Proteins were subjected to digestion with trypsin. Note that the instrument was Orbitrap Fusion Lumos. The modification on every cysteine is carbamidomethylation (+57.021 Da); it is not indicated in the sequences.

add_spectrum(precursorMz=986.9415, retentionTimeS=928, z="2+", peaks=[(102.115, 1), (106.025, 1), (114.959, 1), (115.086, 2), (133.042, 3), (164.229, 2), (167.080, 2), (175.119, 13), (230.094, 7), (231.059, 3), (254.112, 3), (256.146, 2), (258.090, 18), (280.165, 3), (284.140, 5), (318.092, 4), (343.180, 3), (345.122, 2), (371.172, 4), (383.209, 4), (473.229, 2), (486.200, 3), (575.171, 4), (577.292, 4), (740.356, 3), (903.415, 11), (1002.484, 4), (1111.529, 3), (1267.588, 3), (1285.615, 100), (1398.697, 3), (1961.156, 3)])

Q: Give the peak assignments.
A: y(1) +R at 175.119 | y(5) at 577.292 | y(6) +Y at 740.356 | y(7) +Y at 903.415 | y(8) +V at 1002.484 | y(10) +PW at 1285.615 | y(11) +I at 1398.697 | b(2) +DD at 231.059 | b(3) +S at 318.092 | b(5) +PC at 575.171 | y(4)-NH3 at 473.229 | PC-CO internal at 230.094 | PC internal at 258.090 | PW internal at 284.140 | SPC internal at 345.122 | PCI internal at 371.172 | imm C(cam) at 133.042

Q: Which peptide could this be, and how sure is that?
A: {"DDSPCIPWVYYSTVDR": 0.99}

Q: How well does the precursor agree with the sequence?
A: Error +0.6 ppm vs. calculated m/z 986.9409.